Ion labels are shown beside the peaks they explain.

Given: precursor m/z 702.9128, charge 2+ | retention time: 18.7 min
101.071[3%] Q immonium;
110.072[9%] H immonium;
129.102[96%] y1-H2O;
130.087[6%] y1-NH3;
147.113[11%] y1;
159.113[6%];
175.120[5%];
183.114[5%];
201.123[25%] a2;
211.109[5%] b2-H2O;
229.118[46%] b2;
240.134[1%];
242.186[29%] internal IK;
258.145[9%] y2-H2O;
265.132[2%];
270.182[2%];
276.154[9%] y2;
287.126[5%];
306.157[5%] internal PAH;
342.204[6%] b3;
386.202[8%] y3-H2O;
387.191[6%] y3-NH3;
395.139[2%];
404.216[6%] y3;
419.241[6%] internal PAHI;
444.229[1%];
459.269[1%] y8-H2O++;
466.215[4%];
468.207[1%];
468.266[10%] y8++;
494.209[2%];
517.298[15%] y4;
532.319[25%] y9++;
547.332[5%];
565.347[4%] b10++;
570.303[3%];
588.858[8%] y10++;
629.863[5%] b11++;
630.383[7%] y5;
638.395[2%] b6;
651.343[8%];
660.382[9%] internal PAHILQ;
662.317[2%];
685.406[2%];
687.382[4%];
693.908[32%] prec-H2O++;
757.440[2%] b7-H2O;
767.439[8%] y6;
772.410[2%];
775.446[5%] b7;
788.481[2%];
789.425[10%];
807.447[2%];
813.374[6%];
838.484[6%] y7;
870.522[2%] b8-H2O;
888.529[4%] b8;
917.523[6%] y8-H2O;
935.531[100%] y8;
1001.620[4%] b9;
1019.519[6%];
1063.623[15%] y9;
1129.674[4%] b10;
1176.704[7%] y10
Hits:
1) EVIKPAHILQEK	very high, 99%
PTMs: none
Elemental formula: C64H109N17O18
Error: -1.9 ppm
Share of listed intensity explained: 86%
Bond coverage: 10 of 11
Source protein: Eukaryotic translation initiation factor 3 subunit A (EIF3A, Q14152)
Position in protein: 535-546
Measured neutral mass: 1403.811 Da
Residues whose order the peaks leave open: E1-V2

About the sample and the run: The sample was prepared from Homo sapiens. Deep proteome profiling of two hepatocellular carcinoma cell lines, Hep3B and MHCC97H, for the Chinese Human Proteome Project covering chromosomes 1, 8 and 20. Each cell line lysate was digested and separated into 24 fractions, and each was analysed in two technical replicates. Experimental condition: run type: fraction series; strain: Hep3B; material: cells; health: hepatocellular carcinoma; method: Q Exactive, data-dependent LC-MS/MS; fraction: fraction 4. MS/MS fragmentation: HCD.